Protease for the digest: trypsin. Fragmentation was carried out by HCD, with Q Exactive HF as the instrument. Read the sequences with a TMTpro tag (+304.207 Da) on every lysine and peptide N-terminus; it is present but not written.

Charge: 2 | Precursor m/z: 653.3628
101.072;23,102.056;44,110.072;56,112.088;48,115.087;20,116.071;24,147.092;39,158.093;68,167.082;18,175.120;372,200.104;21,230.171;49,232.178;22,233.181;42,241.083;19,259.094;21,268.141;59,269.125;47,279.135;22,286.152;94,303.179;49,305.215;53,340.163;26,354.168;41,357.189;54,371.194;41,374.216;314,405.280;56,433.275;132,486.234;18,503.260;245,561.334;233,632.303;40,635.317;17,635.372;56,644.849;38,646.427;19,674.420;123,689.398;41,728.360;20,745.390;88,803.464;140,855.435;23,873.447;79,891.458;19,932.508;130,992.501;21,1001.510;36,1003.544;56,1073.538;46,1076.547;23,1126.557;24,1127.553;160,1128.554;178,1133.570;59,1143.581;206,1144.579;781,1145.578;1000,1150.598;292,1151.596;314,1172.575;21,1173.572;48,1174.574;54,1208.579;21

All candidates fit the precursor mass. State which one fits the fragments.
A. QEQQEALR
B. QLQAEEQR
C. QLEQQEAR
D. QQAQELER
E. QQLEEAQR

Which one? E, QQLEEAQR. Per candidate, the matched b and y ions number 3 for A, 7 for B, 5 for C, 5 for D and 13 for E.

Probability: 99%
Ion assignments: imm(Q) 101.07; imm(E) 102.06; imm(R-17) 112.09; y1-17 158.09; y1 175.12; y2-17 286.15; y2 303.18; cleaved tag 305.22; y3-17 357.19; int(QLE) 371.19; y3 374.22; a1 405.28; b1 433.28; y4-17 486.23; y4 503.26; b2 561.33; y5 632.30; precursor-17^2 644.85; a3 646.43; b3 674.42; y6-17 728.36; y6 745.39; b4 803.46; y7-18 855.44; y7 873.45; b5 932.51; b6 1003.54